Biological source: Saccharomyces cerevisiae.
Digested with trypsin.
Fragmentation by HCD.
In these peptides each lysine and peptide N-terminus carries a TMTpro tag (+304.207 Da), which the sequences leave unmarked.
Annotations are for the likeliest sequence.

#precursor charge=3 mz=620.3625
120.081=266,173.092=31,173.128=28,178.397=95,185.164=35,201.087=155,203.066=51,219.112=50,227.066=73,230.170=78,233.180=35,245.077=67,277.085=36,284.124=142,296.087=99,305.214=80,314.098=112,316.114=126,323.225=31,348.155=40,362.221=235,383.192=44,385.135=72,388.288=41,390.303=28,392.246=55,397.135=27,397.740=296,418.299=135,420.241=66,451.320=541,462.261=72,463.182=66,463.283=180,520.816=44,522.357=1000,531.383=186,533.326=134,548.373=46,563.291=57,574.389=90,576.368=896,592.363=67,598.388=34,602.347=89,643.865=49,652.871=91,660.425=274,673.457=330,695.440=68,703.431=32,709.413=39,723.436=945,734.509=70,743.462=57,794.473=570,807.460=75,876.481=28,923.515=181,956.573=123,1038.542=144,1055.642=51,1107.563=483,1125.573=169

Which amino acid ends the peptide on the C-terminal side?
K = lysine.

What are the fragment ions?
451.320 y1 | 522.357 y2 | 734.509 y4 | 392.246 b1 | 463.283 b2 | 576.368 b3 | 723.436 b4 | 794.473 b5 | 923.515 b6 | 1038.542 b7 | 1125.573 b8 | 1107.563 b8-H2O | 548.373 a3 | 695.440 a4 | 173.092 int. AE-CO | 201.087 int. AE | 203.066 int. DS | 219.112 int. FA | 227.066 int. ED-H2O | 245.077 int. ED | 316.114 int. AED | 348.155 int. FAE | 463.182 int. FAED | 120.081 imm(F) | 305.214 whole tag

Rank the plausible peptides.
SALFAEDSLVAK
Estimated confidence: almost certain

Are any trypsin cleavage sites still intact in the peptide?
Zero missed sites.

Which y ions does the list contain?
y1, y2 and y4.